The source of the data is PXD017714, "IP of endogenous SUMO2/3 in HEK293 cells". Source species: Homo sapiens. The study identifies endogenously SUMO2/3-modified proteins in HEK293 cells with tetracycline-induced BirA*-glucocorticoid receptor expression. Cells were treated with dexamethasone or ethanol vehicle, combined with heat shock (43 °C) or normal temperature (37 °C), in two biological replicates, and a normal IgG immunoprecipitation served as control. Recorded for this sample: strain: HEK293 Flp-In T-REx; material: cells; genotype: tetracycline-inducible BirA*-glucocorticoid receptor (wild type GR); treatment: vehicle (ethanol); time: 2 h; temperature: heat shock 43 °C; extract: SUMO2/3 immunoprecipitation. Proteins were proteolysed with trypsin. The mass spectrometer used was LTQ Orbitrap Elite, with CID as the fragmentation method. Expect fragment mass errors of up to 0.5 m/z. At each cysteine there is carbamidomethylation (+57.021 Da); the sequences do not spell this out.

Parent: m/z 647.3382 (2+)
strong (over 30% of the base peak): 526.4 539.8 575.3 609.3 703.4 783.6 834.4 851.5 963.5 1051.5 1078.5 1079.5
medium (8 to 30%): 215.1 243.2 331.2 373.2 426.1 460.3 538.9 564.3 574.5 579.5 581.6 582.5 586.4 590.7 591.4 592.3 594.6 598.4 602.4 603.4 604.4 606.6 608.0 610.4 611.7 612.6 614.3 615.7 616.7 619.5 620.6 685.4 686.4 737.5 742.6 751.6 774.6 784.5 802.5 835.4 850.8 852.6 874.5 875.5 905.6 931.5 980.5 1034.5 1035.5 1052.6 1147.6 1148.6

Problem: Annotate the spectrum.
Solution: 331.2: y3, 609.3: y5, 737.5: y6, 851.5: y7, 980.5: y8, 1051.5: y9, 526.4: y9++, 243.2: b2, 685.4: b6, 963.5: b8, 1034.5: b9, 1147.6: b10, 592.3: y5-NH3, 215.1: a2, 610.4: y5 13C, 852.6: y7 13C, 1035.5: b9 13C, 1052.6: y9 13C, 1148.6: b10 13C

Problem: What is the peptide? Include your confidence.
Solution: IEAENKYDAIK (99%)

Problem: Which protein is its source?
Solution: Structural maintenance of chromosomes protein 6 (SMC6, Q96SB8), residues 774 to 784.

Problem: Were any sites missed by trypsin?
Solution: Missed cleavages: 1; C-terminal to K6.

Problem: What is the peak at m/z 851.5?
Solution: The ion y7 gives the peak at m/z 851.5; it corresponds to the last 7 residues (NKYDAIK), charge 1+.